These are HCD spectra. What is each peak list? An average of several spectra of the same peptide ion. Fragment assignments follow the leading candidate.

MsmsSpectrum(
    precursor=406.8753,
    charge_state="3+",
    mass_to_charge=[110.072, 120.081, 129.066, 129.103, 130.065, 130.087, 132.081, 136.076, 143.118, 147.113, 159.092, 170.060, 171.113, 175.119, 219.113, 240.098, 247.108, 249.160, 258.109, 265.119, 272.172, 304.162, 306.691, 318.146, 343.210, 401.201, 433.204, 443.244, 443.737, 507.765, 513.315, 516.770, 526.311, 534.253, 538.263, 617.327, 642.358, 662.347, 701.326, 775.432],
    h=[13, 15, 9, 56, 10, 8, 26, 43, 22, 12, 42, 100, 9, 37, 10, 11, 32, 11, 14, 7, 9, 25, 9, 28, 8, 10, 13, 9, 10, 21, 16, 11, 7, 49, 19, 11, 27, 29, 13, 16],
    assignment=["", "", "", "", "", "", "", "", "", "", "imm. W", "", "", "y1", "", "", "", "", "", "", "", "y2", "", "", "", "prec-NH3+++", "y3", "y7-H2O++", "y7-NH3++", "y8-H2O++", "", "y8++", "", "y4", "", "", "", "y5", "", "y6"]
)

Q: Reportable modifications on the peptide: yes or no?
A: No, nothing to report.

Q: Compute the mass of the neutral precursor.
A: From (m/z − 1.00728) × 3 we get 1217.604 Da.

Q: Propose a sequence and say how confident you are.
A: WEQIKTEER
How sure: near certain
Also possible: none